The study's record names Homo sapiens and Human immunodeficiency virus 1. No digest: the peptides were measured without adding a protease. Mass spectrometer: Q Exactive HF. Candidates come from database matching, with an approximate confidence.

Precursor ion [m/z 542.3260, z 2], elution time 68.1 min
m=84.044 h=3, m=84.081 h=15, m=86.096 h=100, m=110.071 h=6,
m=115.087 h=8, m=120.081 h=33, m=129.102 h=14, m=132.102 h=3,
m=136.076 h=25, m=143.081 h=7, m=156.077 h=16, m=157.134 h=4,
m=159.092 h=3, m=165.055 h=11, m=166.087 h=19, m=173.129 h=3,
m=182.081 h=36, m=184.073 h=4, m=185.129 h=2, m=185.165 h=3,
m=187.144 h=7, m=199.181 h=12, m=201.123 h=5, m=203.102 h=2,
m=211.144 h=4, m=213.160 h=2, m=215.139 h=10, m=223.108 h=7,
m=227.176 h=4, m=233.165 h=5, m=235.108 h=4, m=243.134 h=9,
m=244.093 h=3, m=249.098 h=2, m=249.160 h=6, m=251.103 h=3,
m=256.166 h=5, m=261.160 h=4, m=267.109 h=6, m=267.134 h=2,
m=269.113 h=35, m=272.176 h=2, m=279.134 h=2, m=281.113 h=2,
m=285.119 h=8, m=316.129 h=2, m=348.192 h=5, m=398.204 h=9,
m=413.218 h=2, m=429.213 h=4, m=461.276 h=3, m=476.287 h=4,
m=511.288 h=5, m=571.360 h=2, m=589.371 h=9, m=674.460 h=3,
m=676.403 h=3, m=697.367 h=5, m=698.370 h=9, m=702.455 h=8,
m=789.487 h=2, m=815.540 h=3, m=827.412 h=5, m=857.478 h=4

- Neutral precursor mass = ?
  1082.637 Da, calculated as (m/z − 1.00728) × 2.

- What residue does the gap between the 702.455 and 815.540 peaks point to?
  The residue matching the gap of 113.085 is leucine or isoleucine (L/I), residue mass 113.084.

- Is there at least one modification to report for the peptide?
  The answer is no.

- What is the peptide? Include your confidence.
  LIKSIFISY (fairly high, 95%)

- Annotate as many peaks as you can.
  86.10 is imm(L/I), 182.08 is y1+, 269.11 is y2+, 120.08 is imm(F), 136.08 is imm(Y), 84.08 is imm(K-NH3), 199.18 is a2+, 702.46 is b6+, 348.19 is internal-SIF, 201.12 is internal-SI, 233.17 is internal-IF-CO, 227.18 is b2+, 476.29 is internal-KSIF, 857.48 is y7+, 261.16 is internal-IF, 251.10 is y2-H2O+, 815.54 is b7+, 461.28 is internal-SIFI, 173.13 is internal-SI-CO, 674.46 is a6+
Likely also present: AAIEWIIEH (2+, m/z 541.29): 143.08 is b2+, 156.08 is y1+, 256.17 is b3+, 285.12 is y2+, 398.20 is y3+, 511.29 is y4+, 697.37 is y5+